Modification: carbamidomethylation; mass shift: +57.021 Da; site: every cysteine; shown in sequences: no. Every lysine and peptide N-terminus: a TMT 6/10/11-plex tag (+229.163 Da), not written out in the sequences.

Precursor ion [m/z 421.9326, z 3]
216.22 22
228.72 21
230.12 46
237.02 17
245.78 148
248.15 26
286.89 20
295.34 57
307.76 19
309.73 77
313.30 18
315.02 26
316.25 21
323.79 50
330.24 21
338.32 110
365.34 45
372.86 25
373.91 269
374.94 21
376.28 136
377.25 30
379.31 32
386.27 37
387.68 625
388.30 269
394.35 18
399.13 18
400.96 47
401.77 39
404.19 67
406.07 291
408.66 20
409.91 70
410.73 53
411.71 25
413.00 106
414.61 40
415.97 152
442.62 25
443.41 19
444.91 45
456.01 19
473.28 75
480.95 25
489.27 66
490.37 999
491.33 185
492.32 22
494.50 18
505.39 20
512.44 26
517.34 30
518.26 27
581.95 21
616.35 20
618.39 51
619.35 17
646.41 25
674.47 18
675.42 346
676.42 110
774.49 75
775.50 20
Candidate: LFQGVNK
Conf.: high, 99%
Other possibilities: -
Modifications: only the fixed ones | Formula: C53[13C]8H100N12[15N]2O14 | Calculated mass: 1262.7753 Da | Precursor error: +0.6 ppm | Bonds covered: 3 of 6 | Species: Homo sapiens | Neutral mass: 1262.776 Da | Residues the ladder does not order: L1-Q3, V5-N6
Interpreted peaks:
mz,ion
245.78,y(2) 2+ or b(2) 2+
323.79,y(4) 2+
338.32,b(4) 2+
376.28,y(1)
377.25,y(1) isotope
387.68,y(5) 2+ or b(5) 2+
415.97,p-H2O 3+
490.37,y(2) or b(2)
618.39,b(3)
619.35,b(3) isotope
646.41,y(4)
675.42,b(4)
676.42,b(4) isotope

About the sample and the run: Species: Homo sapiens. Proteolysis: trypsin. Fragmentation: CID; instrument: Orbitrap Fusion. Expect fragment mass errors of up to 0.5 m/z.